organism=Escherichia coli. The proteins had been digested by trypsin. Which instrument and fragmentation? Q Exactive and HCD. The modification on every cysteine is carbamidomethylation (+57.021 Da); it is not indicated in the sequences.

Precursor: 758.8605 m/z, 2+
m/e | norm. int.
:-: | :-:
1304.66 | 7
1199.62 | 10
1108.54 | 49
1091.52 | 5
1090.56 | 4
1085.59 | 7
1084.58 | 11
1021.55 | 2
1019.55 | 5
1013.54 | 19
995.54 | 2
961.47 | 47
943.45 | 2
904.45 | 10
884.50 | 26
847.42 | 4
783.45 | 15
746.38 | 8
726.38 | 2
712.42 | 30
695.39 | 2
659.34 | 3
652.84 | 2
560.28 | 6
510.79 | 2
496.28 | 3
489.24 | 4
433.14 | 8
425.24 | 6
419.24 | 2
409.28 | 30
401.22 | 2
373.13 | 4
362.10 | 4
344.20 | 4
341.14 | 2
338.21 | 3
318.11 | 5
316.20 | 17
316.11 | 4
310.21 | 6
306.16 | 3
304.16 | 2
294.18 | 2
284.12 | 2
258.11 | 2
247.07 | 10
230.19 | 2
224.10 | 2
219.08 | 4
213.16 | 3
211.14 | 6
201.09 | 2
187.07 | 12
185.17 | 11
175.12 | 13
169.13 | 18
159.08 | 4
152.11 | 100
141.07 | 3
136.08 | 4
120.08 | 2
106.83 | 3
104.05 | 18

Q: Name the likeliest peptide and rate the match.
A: {"ADMDAETAPK[+68.0262]LMR": "almost certain"}

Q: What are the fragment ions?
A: 104.05: Imm-M; 159.08: a2; 175.12: y1; 187.07: b2; 306.16: y2; 316.11: internal-DAE; 318.11: b3; 362.10: internal-DMD; 419.24: y3; 433.14: b4; 695.39: y5-NH3; 712.42: y5; 783.45: y6; 884.50: y7; 995.54: y8-H2O; 1013.54: y8; 1084.58: y9; 1199.62: y10

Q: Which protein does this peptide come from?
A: Probable transcriptional regulatory protein YebC (yebC, P67176), residues 206 to 218.

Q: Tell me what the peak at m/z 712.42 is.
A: m/z 712.42 is labelled y5, which refers to the last 5 residues (PKLMR), charge 1+.

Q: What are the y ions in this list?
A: y1, y2, y3, y5, y6, y7, y8, y9 and y10.